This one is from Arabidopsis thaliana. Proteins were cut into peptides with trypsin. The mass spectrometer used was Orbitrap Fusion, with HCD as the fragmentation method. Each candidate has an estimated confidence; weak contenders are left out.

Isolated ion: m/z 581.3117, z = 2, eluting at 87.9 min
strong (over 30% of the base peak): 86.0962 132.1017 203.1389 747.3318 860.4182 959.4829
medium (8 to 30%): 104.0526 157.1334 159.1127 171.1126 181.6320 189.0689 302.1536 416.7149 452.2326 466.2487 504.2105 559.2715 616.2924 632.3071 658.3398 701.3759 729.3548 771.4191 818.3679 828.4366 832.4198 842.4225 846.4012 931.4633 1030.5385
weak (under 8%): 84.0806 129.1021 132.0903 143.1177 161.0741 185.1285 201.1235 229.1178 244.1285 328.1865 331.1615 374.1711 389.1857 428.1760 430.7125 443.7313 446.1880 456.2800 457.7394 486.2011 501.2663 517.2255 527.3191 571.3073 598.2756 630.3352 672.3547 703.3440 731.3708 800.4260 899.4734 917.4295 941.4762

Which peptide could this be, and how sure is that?
MGLSDKDIVAL
Conf.: 0.99
Could also be: none

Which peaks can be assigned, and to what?
y1 = 132.1017 | y2 = 203.1389 | b2 = 189.0689 | b3 = 302.1536 | b4 = 389.1857 | b5 = 504.2105 | b6 = 632.3071 | b7 = 747.3318 | b7++ = 374.1711 | b8 = 860.4182 | b8++ = 430.7125 | b9 = 959.4829 | y2-H2O = 185.1285 | b5-H2O = 486.2011 | b9-H2O = 941.4762 | a2 = 161.0741 | a8 = 832.4198 | int GL-CO = 143.1177 | int GL = 171.1126 | int LS = 201.1235 | int DI = 229.1178 | int DK = 244.1285 | int DIV = 328.1865 | int SDK = 331.1615 | int SDKD = 446.1880 | int KDIV = 456.2800 | imm. K-NH3 = 84.0806 | imm. L/I = 86.0962 | imm. M = 104.0526

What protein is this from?
L-ascorbate peroxidase 1, cytosolic (APX1, Q05431), residues 149 to 159 (shared; other genes: 5).

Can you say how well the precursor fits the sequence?
m/z calculated: 581.3128. Resulting error: -1.9 ppm.

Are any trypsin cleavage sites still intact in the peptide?
1, on the C-terminal side of K6.